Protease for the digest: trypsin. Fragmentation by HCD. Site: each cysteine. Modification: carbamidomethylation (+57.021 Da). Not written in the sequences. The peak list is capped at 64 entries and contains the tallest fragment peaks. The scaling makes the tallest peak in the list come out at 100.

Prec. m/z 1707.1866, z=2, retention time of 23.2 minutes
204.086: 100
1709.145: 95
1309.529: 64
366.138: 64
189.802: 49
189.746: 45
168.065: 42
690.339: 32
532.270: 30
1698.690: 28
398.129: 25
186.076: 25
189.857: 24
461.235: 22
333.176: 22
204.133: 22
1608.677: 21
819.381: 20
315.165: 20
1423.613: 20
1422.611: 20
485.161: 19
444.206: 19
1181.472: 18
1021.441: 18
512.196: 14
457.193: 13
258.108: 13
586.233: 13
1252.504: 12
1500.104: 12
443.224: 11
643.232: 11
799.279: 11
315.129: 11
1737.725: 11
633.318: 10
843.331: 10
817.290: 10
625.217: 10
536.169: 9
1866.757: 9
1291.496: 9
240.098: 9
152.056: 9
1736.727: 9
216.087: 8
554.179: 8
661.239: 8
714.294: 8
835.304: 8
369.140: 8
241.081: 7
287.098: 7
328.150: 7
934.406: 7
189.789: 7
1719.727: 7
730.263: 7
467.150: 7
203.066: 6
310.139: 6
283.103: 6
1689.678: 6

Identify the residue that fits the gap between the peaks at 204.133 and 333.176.
With a residue mass of 129.043, glutamate (E) matches the gap of 129.043.

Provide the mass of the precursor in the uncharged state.
It is 3412.359 Da, since (m/z − 1.00728) × 2 gives that value.

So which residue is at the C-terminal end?
Lysine, i.e. K.

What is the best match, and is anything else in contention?
EGGGDSSASSPTEEEQEQGEIGACSDEGTAQEGK
Probability: 99%

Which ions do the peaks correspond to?
mz,ion
203.066,internal DS
204.133,y2
240.098,internal EQ-H2O
258.108,internal EQ
283.103,b4-H2O
287.098,internal GGGD
310.139,internal PTE-H2O
315.129,internal EQG
315.165,y3-H2O
328.150,internal PTE
333.176,y3
398.129,b5-H2O
443.224,y4-H2O
444.206,y4-NH3
457.193,internal PTEE
461.235,y4
485.161,b6-H2O
532.270,y5
586.233,internal PTEEE
633.318,y6
643.232,b8-H2O
661.239,b8
690.339,y7
714.294,internal PTEEEQ
730.263,b9-H2O
817.290,b10-H2O
819.381,y8
835.304,b10
934.406,y9
1021.441,y10
1181.472,y11
1252.504,y12
1291.496,b14
1309.529,y13
1422.611,y14
1423.613,y14 isotope
1608.677,y16
1736.727,y17
1737.725,y17 isotope